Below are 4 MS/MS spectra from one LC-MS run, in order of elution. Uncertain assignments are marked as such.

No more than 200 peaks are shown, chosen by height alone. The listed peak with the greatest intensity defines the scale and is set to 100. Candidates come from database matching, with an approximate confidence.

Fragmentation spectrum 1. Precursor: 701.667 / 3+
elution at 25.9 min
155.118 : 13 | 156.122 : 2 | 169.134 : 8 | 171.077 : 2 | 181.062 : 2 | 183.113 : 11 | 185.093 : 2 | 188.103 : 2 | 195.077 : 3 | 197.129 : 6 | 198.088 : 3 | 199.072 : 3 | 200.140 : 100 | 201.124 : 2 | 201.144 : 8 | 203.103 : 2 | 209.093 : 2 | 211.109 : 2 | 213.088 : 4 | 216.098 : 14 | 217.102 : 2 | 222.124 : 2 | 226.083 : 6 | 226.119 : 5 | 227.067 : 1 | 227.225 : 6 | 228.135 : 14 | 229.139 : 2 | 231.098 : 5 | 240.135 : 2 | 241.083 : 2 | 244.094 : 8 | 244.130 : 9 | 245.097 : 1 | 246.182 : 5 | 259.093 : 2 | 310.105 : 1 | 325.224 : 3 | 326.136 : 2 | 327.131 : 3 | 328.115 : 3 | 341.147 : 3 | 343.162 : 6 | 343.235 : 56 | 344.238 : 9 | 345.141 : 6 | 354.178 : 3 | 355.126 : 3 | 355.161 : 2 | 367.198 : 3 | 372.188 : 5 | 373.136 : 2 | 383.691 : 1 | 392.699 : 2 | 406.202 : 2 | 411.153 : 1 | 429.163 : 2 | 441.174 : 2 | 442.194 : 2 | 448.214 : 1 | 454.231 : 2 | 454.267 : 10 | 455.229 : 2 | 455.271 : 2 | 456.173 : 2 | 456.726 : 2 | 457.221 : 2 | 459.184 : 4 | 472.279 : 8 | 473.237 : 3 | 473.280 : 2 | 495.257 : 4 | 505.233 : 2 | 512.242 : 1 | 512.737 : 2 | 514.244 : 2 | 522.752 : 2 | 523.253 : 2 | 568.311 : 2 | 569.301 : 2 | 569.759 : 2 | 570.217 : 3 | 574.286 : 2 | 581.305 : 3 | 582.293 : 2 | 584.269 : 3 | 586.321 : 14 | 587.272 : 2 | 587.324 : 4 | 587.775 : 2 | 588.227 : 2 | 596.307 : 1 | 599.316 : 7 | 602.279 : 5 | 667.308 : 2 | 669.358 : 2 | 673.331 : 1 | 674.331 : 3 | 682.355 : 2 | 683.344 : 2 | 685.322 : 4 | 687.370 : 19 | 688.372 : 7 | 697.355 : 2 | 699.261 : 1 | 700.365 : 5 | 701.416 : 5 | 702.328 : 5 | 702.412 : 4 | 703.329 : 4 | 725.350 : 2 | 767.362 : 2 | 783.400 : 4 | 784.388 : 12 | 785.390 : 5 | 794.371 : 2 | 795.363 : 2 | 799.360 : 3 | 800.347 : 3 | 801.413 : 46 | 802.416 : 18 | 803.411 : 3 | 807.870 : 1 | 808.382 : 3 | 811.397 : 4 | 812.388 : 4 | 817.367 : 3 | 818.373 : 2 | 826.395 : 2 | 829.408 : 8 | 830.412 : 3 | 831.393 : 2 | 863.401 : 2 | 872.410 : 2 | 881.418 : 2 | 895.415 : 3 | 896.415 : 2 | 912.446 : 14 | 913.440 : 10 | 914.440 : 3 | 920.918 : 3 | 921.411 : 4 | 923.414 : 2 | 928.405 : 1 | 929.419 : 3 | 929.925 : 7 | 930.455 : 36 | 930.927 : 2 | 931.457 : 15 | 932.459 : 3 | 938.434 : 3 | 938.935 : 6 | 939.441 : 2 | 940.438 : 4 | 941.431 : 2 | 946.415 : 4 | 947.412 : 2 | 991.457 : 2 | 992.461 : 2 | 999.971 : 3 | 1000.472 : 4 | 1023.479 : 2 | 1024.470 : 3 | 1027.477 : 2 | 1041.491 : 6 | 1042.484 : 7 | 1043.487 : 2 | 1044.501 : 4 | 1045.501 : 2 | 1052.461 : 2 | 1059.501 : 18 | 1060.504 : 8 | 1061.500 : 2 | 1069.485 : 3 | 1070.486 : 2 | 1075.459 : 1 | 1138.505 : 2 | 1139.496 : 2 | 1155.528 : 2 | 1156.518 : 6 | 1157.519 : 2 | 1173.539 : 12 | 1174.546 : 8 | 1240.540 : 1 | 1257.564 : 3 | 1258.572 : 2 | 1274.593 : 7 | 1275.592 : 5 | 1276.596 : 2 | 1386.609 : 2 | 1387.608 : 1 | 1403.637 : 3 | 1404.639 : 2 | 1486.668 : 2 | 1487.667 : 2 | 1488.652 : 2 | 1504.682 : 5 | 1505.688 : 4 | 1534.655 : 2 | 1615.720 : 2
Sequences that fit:
  NIN(deam)KQTETNEENTNEPVK, secure, 98%
Molecular formula: C85H139N25O37; Explained intensity: 74%
What each peak is: 246.182 = y2, 343.235 = y3, 472.279 = y4, 586.321 = y5, 687.370 = y6, 801.413 = y7, 1059.501 = y9, 1274.593 = y11, 1403.637 = y12, 1504.682 = y13, 938.434 = y16 2+, 228.135 = b2, 343.162 = b3, 599.316 = b5, 829.408 = b7, 930.455 = b8, 1044.501 = b9, 522.752 = b9 2+, 1173.539 = b10, 587.272 = b10 2+, 929.419 = b16 2+, 325.224 = y3-H2O, 454.267 = y4-H2O, 568.311 = y5-H2O, 569.301 = y5-NH3, 669.358 = y6-H2O, 783.400 = y7-H2O, 784.388 = y7-NH3, 392.699 = y7-NH3 2+, 1041.491 = y9-H2O, 1257.564 = y11-NH3, 1386.609 = y12-NH3, 1486.668 = y13-H2O, 1487.667 = y13-NH3, 1615.720 = y14-NH3, 807.870 = y14-H2O 2+, 872.410 = y15-NH3 2+, 929.925 = y16-NH3 2+, 211.109 = b2-NH3, 326.136 = b3-NH3, 454.231 = b4-NH3, 581.305 = b5-H2O, 582.293 = b5-NH3, 682.355 = b6-H2O, 683.344 = b6-NH3, 811.397 = b7-H2O, 812.388 = b7-NH3, 406.202 = b7-H2O 2+, 912.446 = b8-H2O, 456.726 = b8-H2O 2+, 457.221 = b8-NH3 2+, 1027.477 = b9-NH3, 514.244 = b9-NH3 2+, 1155.528 = b10-H2O, 1156.518 = b10-NH3, 200.140 = a2, 169.134 = internal PV-CO, 188.103 = internal TN-CO, 197.129 = internal PV, 198.088 = internal TN-H2O, 203.103 = internal TE-CO, 213.088 = internal TE-H2O, 216.098 = internal TN, 226.083 = internal NE-H2O, 231.098 = internal TE, 241.083 = internal EE-H2O, 244.094 = internal NE, 244.130 = internal N(deam)K, 259.093 = internal EE, 327.131 = internal ETN-H2O, 341.147 = internal NEP, 345.141 = internal ETN, 355.126 = internal NEE-H2O, 372.188 = internal N(deam)KQ, 373.136 = internal NEE, 442.194 = internal TNEP, 459.184 = internal ENTN, 473.237 = internal N(deam)KQT, 201.144 = a2 M+1, 217.102 = internal TN M+1, 229.139 = b2 M+1, 245.097 = internal NE M+1, 344.238 = y3 M+1, 455.271 = y4-H2O M+1, 473.280 = y4 M+1, 523.253 = b9 2+ M+1, 587.324 = y5 M+1, 587.775 = b10 2+ M+1, 688.372 = y6 M+1, 785.390 = y7-NH3 M+1, 802.416 = y7 M+1, 830.412 = b7 M+1, 931.457 = b8 M+1, 932.459 = b8 M+2, 938.935 = y16 2+ M+1, 939.441 = y16 2+ M+2, 1045.501 = b9 M+1, 1060.504 = y9 M+1, 1061.500 = y9 M+2, 1157.519 = b10-NH3 M+1, 1174.546 = b10 M+1, 1258.572 = y11-NH3 M+1, 1275.592 = y11 M+1, 1276.596 = y11 M+2, 1387.608 = y12-NH3 M+1, 1404.639 = y12 M+1, 1505.688 = y13 M+1

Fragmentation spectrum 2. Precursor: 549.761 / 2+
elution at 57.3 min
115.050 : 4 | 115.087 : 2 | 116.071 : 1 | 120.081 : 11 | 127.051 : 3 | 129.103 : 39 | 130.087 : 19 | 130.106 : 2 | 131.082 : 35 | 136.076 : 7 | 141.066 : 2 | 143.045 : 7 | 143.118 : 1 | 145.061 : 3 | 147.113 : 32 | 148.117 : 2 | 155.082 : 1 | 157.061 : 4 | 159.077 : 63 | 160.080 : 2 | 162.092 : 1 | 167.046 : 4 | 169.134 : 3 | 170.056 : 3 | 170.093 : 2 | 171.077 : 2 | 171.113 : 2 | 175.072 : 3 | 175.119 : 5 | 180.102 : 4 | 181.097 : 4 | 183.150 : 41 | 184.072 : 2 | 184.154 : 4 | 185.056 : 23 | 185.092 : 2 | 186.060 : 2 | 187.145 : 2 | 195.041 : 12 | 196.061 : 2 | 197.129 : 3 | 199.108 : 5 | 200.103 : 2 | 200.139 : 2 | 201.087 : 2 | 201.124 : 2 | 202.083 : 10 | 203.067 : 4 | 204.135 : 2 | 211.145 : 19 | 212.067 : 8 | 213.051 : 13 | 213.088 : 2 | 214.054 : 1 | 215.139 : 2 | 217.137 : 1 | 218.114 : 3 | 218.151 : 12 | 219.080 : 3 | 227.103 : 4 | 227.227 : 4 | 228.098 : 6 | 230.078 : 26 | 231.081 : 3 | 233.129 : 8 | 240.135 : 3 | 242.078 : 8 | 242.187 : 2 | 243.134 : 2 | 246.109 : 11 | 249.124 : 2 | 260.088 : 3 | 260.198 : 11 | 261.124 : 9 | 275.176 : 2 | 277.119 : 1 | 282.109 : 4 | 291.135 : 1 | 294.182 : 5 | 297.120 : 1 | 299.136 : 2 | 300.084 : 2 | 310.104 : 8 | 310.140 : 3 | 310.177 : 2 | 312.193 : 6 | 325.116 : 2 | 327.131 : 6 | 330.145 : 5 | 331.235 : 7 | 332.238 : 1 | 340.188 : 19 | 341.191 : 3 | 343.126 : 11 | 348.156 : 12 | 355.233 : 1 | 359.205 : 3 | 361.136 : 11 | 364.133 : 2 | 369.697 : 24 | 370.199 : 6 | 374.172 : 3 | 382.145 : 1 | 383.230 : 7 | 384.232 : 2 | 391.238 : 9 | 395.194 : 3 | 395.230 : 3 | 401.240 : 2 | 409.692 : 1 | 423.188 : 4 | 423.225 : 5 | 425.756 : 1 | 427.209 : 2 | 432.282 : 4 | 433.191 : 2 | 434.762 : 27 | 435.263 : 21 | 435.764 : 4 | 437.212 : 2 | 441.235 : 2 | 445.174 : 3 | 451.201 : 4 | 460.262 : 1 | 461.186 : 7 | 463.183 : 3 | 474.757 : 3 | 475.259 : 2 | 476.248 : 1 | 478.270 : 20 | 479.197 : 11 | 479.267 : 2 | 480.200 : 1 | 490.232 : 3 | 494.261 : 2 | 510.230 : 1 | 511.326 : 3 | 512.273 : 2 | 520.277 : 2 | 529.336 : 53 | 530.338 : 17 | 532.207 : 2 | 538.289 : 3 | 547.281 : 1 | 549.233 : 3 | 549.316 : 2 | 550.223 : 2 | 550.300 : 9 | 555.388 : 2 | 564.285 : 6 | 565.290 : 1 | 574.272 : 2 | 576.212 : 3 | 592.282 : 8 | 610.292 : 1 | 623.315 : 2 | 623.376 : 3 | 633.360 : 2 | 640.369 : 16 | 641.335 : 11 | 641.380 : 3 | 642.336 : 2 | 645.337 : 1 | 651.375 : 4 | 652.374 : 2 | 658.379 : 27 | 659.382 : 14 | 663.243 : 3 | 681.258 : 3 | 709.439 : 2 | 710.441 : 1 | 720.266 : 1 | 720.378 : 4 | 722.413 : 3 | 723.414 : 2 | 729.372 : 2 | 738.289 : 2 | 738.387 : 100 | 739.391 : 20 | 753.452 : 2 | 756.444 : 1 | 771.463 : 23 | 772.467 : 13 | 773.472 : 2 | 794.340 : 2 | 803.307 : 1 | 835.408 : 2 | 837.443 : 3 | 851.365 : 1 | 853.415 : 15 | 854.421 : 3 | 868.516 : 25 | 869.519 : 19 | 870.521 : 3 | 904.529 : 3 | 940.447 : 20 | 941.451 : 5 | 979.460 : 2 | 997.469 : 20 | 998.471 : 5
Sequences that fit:
  TGSDPYSMLK, secure, 99%
Molecular formula: C47H75N11O17S; Explained intensity: 42%; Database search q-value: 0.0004
What each peak is: 147.113 = y1, 260.198 = y2, 391.238 = y3, 478.270 = y4, 641.335 = y5, 738.387 = y6, 369.697 = y6 2+, 853.415 = y7, 427.209 = y7 2+, 940.447 = y8, 997.469 = y9, 159.077 = b2, 246.109 = b3, 361.136 = b4, 129.103 = y1-H2O, 130.087 = y1-NH3, 242.187 = y2-H2O, 460.262 = y4-H2O, 720.378 = y6-H2O, 835.408 = y7-H2O, 979.460 = y9-H2O, 490.232 = y9-H2O 2+, 141.066 = b2-H2O, 228.098 = b3-H2O, 343.126 = b4-H2O, 131.082 = a2, 218.114 = a3, 242.078 = internal GSD-H2O, 260.088 = internal GSD, 330.145 = internal PYS-H2O, 348.156 = internal PYS, 364.133 = internal YSM-H2O, 382.145 = internal YSM, 463.183 = internal SDPY, 479.197 = internal PYSM, 592.282 = internal PYSML, 136.076 = immonium Y, 130.106 = y1-H2O M+1, 148.117 = y1 M+1, 160.080 = b2 M+1, 370.199 = y6 2+ M+1, 480.200 = internal PYSM M+1, 642.336 = y5 M+1, 739.391 = y6 M+1, 854.421 = y7 M+1, 941.451 = y8 M+1, 998.471 = y9 M+1

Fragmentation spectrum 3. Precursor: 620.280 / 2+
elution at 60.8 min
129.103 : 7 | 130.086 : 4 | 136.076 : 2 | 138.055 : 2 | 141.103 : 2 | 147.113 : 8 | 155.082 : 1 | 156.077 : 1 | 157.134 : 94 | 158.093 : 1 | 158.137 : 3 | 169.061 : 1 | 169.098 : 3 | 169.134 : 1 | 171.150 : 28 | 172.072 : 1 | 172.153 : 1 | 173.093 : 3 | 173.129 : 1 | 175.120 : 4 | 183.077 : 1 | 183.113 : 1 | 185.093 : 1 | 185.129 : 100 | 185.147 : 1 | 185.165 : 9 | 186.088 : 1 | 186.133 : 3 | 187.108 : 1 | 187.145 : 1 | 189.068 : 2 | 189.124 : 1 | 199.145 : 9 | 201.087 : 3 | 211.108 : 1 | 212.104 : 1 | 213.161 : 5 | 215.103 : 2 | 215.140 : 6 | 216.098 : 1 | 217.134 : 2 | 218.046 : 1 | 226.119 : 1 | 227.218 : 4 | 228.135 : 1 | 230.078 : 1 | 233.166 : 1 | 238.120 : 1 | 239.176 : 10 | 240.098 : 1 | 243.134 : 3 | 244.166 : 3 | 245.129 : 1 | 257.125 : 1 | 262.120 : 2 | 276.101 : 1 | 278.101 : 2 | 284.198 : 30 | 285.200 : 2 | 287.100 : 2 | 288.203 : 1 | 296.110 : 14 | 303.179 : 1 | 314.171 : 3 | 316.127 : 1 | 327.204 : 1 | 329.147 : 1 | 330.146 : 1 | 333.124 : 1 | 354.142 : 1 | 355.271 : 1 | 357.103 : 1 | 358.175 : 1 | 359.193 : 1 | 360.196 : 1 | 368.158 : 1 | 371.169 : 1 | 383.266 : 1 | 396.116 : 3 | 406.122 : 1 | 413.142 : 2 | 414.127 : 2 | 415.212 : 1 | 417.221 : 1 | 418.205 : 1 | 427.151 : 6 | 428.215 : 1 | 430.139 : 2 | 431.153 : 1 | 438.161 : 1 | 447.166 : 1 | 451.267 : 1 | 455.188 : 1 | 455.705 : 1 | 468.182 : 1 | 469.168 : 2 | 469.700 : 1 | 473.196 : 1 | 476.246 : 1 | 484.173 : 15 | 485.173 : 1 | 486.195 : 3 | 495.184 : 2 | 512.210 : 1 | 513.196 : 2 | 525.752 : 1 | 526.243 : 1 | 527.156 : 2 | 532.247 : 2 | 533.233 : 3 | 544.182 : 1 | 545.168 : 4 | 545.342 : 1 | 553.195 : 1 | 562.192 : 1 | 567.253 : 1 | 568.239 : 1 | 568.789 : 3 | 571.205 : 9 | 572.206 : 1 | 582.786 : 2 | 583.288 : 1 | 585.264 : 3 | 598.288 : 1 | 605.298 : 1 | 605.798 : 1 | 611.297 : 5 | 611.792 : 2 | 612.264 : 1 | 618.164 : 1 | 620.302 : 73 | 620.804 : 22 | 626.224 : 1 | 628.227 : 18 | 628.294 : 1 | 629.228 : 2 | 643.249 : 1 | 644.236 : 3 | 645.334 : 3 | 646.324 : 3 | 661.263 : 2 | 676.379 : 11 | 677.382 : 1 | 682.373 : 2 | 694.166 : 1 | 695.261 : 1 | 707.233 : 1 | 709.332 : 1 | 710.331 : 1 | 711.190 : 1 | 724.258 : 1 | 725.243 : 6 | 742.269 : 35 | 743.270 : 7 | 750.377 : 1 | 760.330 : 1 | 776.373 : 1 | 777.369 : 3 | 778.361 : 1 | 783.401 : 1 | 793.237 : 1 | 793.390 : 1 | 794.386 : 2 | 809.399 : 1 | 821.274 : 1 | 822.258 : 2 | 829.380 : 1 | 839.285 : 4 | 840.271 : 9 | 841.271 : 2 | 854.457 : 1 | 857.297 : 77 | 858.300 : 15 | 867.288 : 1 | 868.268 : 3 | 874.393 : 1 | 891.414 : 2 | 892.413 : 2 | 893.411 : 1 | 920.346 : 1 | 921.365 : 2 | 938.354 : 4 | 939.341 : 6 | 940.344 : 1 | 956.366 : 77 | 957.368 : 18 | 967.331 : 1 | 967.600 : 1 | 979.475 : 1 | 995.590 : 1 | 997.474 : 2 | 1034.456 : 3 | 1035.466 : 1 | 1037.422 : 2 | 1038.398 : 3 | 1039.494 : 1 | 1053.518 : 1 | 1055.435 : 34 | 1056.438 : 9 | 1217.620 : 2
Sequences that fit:
  ALVVDNGSGMC[+45.9877]K, probable, 90%
What each peak is: 147.113 = y1, 296.110 = y2, 427.151 = y3, 484.173 = y4, 571.205 = y5, 628.227 = y6, 742.269 = y7, 857.297 = y8, 956.366 = y9, 1055.435 = y10, 185.129 = b2, 284.198 = b3, 383.266 = b4, 129.103 = y1-H2O, 130.086 = y1-NH3, 278.101 = y2-H2O, 553.195 = y5-H2O, 724.258 = y7-H2O, 725.243 = y7-NH3, 839.285 = y8-H2O, 840.271 = y8-NH3, 938.354 = y9-H2O, 939.341 = y9-NH3, 1037.422 = y10-H2O, 157.134 = a2, 355.271 = a4, 171.150 = internal VV-CO, 172.072 = internal NG, 185.165 = internal LV-CO, 187.108 = internal VD-CO, 189.068 = internal GM, 199.145 = internal VV, 213.161 = internal LV, 215.103 = internal VD, 230.078 = internal DN, 276.101 = internal SGM, 287.100 = internal DNG, 314.171 = internal VVD, 316.127 = internal NGSG, 329.147 = internal VDN, 333.124 = internal GSGM, 428.215 = internal VVDN, 158.137 = a2 M+1, 172.153 = internal VV-CO M+1, 285.200 = b3 M+1, 485.173 = y4 M+1, 572.206 = y5 M+1, 629.228 = y6 M+1, 743.270 = y7 M+1, 841.271 = y8-NH3 M+1, 858.300 = y8 M+1, 940.344 = y9-NH3 M+1, 957.368 = y9 M+1, 1056.438 = y10 M+1

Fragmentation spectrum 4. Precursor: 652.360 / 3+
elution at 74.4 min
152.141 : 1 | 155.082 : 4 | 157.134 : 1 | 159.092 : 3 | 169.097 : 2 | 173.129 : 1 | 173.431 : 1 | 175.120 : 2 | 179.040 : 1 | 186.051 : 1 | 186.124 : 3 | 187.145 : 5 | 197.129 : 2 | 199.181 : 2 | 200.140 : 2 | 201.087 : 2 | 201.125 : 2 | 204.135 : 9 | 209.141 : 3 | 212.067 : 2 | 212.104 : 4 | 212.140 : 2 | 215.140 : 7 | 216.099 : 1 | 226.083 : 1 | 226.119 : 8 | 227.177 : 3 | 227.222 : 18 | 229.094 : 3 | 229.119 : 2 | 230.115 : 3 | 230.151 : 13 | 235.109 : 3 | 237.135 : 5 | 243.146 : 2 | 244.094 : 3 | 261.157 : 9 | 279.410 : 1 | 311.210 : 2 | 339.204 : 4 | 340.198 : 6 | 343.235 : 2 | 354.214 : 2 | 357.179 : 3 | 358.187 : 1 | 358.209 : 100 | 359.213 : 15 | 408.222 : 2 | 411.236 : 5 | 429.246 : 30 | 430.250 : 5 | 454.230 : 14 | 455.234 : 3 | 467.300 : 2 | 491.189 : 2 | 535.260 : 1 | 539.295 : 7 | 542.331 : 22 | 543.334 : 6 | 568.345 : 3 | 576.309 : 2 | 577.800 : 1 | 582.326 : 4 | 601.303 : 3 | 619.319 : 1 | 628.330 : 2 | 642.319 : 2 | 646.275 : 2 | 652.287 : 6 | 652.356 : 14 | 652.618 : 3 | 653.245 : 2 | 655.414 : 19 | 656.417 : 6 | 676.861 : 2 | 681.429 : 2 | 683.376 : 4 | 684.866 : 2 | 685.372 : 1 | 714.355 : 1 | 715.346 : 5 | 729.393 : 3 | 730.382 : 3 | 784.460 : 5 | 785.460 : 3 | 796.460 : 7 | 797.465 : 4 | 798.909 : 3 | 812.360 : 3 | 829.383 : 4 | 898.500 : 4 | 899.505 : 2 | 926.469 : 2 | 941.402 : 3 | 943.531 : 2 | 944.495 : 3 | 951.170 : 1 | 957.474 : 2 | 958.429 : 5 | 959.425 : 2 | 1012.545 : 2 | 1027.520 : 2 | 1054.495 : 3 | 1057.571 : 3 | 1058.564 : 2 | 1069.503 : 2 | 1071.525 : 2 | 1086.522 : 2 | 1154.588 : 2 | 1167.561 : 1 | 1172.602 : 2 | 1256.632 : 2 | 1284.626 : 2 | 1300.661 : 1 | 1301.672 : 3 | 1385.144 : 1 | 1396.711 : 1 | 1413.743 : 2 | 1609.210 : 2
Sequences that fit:
  ITKPGALDFNNQ(deam)LLAPGGK, favoured, 80%
  ITKPGALDFNN(deam)QLLAPGGK, outside chance, 15%
The doubt is over which residue is modified.
What each peak is for the first candidate: 204.135 = y2, 261.157 = y3, 358.209 = y4, 429.246 = y5, 542.331 = y6, 655.414 = y7, 784.460 = y8, 898.500 = y9, 1012.545 = y10, 215.140 = b2, 343.235 = b3, 568.345 = b6, 681.429 = b7, 796.460 = b8, 943.531 = b9, 1057.571 = b10, 1300.661 = b12, 1413.743 = b13, 186.124 = y2-H2O, 243.146 = y3-H2O, 340.198 = y4-H2O, 1256.632 = y12-H2O, 197.129 = b2-H2O, 1154.588 = b11-NH3, 577.800 = b11-NH3 2+, 642.319 = b12-NH3 2+, 1396.711 = b13-NH3, 187.145 = a2, 652.356 = prec 3+, 155.082 = internal PG, 169.097 = internal AP, 199.181 = internal LL-CO, 201.125 = internal LD-CO, 212.104 = internal PGG, 212.140 = internal TK-H2O, 216.099 = internal NQ(deam)-CO, 226.119 = internal PGA, 227.177 = internal LL, 229.094 = internal NN, 229.119 = internal LD, 230.151 = internal TK, 244.094 = internal NQ(deam), 339.204 = internal PGAL, 354.214 = internal KPGA, 357.179 = internal NQ(deam)L, 454.230 = internal PGALD, 491.189 = internal DFNN, 601.303 = internal PGALDF, 359.213 = y4 M+1, 430.250 = y5 M+1, 455.234 = internal PGALD M+1, 543.334 = y6 M+1, 656.417 = y7 M+1, 785.460 = y8 M+1, 797.465 = b8 M+1, 899.505 = y9 M+1

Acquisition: The sample under study is from Danio rerio. Proteolysis: trypsin. Ion dissociation was performed by HCD.